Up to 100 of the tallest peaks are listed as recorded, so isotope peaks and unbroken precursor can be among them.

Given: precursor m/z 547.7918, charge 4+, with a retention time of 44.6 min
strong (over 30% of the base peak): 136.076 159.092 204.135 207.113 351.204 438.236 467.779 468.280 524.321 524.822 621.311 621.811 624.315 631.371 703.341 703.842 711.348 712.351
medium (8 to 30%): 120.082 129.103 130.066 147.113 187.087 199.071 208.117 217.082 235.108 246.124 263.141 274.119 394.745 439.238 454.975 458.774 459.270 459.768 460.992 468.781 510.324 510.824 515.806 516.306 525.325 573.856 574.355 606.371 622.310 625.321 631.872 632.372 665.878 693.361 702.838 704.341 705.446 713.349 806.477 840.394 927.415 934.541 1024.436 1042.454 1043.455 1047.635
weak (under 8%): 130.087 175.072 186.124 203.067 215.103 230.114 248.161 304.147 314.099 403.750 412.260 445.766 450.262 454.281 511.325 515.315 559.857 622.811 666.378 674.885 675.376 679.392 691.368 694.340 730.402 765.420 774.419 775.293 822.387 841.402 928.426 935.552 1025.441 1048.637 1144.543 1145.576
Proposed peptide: KLLNHVTQLVDSESWSFGK
Est. probability: 0.99
PTMs: none | Formula: C99H154N26O30 | Monoisotopic mass: 2187.1324 Da | From protein: Sister chromatid cohesion protein DCC1 (DSCC1, Q9BVC3) | Residues: 205-223 | Stretches of unproven order: K1-H5
Marked peaks:
| m/z | ion |
|---|---|
| 120.082 | imm(F) |
| 129.103 | y1-18 |
| 130.087 | y1-17 |
| 147.113 | y1 |
| 159.092 | imm(W) |
| 175.072 | int. DS-28 |
| 186.124 | y2-18 |
| 199.071 | int. SE-18 |
| 203.067 | int. DS |
| 204.135 | y2 |
| 207.113 | int. SF-28 |
| 208.117 | int. SF-28+i |
| 215.103 | int. VD |
| 217.082 | int. SE |
| 230.114 | int. TQ |
| 235.108 | int. SF |
| 246.124 | int. SW-28 |
| 274.119 | int. SW |
| 304.147 | y5-17(2+) |
| 351.204 | y3 |
| 394.745 | b7-18(2+) |
| 403.750 | b7(2+) |
| 438.236 | y4 |
| 439.238 | y4+i |
| 450.262 | b12(3+) |
| 458.774 | b8-18(2+) |
| 459.270 | b8-17(2+) |
| 459.768 | b8-17(2+)+i |
| 467.779 | b8(2+) |
| 468.280 | b8(2+)+i |
| 468.781 | b8(2+)+2i |
| 515.315 | b9-18(2+) |
| 515.806 | b9-17(2+) |
| 516.306 | b9-17(2+)+i |
| 524.321 | b9(2+) |
| 524.822 | b9(2+)+i |
| 525.325 | b9(2+)+2i |
| 573.856 | b10(2+) |
| 574.355 | b10(2+)+i |
| 606.371 | b5 |
| 624.315 | y5 |
| 625.321 | y5+i |
| 631.371 | b11(2+) |
| 631.872 | b11(2+)+i |
| 632.372 | b11(2+)+2i |
| 665.878 | b12-18(2+) |
| 666.378 | b12-18(2+)+i |
| 674.885 | b12(2+) |
| 705.446 | b6 |
| 711.348 | y6 |
| 712.351 | y6+i |
| 713.349 | y6+2i |
| 730.402 | b13-18(2+) |
| 774.419 | b14-17(2+) |
| 822.387 | y7-18 |
| 840.394 | y7 |
| 841.402 | y7+i |
| 927.415 | y8 |
| 928.426 | y8+i |
| 934.541 | b8 |
| 935.552 | b8+i |
| 1024.436 | y9-18 |
| 1025.441 | y9-18+i |
| 1042.454 | y9 |
| 1043.455 | y9+i |
| 1047.635 | b9 |
| 1048.637 | b9+i |

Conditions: Biological source: Homo sapiens. These are HCD spectra.